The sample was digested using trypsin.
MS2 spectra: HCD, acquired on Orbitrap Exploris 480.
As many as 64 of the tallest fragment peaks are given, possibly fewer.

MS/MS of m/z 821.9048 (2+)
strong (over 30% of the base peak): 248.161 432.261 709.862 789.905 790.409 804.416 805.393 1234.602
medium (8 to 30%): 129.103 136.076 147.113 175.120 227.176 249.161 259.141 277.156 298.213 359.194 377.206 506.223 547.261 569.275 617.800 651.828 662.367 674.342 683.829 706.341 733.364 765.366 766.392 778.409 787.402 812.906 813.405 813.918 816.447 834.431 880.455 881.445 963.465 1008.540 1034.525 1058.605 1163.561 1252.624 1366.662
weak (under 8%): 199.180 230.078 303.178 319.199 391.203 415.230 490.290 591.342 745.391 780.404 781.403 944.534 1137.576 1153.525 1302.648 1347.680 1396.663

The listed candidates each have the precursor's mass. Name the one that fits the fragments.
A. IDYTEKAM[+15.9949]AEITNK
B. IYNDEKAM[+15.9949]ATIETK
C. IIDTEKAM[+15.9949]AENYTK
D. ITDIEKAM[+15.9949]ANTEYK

The answer is IYNDEKAM[+15.9949]ATIETK, option B. Matches (b and y ions) = 2 for A, 17 for B, 4 for C and 2 for D.

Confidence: 99%
Fragment assignments: 129.103: y1-H2O, 136.076: imm. Y, 147.113: y1, 248.161: y2, 249.161: a2, 259.141: b2-H2O, 277.156: b2, 359.194: y3-H2O, 377.206: y3, 391.203: b3, 490.290: y4, 506.223: b4, 591.342: y5, 617.800: y11-H2O 2+, 662.367: y6, 683.829: y12 2+, 733.364: y13-CH4SO 2+, 765.366: y13 2+, 789.905: precursor-CH4SO 2+, 790.409: precursor-CH4SO 2+ M+1, 812.906: precursor-H2O 2+, 813.405: precursor-NH3 2+, 816.447: y8-CH4SO, 880.455: y8, 1008.540: y9, 1137.576: y10, 1153.525: b10, 1234.602: y11-H2O, 1252.624: y11, 1366.662: y12